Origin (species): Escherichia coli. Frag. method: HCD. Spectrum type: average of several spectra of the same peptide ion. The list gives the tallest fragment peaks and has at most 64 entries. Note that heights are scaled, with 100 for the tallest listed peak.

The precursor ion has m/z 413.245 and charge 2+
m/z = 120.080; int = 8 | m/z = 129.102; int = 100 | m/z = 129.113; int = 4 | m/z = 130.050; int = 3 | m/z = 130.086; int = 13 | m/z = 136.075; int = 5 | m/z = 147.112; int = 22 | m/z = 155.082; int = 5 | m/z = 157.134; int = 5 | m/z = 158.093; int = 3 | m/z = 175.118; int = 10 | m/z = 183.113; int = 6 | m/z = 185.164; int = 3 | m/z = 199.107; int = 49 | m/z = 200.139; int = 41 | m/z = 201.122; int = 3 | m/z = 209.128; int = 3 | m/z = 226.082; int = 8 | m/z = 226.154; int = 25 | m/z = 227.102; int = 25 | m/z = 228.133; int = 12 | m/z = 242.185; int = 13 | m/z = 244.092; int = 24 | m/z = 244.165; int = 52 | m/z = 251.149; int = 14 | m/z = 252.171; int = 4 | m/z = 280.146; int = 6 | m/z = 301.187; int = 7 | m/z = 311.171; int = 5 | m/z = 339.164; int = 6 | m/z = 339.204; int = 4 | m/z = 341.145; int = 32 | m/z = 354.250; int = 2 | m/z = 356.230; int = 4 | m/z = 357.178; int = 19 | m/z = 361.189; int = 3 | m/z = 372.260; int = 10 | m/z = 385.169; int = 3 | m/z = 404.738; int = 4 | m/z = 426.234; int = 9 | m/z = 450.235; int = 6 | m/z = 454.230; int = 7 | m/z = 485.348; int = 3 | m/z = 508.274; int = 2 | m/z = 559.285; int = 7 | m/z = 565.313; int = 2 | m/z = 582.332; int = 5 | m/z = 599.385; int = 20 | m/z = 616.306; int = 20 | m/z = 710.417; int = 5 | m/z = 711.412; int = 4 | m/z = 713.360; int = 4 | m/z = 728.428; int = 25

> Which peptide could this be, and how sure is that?
PENLKPK - 99%

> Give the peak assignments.
y1-H2O (129.102), y1-NH3 (130.086), y1 (147.112), a2 (199.107), NL-CO internal (200.139), EN-H2O internal (226.082), y2-H2O (226.154), b2 (227.102), NL internal (228.133), LK internal (242.185), EN internal (244.092), y2 (244.165), ENL-H2O internal (339.164), b3 (341.145), y3-H2O (354.250), NLK internal (356.230), ENL internal (357.178), y3 (372.260), a4 (426.234), b4 (454.230), y4 (485.348), y5 (599.385), y6-H2O (710.417), y6-H2O 13C (711.412), y6 (728.428)

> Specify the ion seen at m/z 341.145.
m/z 341.145 is due to b3, that is, the first 3 residues (PEN), charge 1+.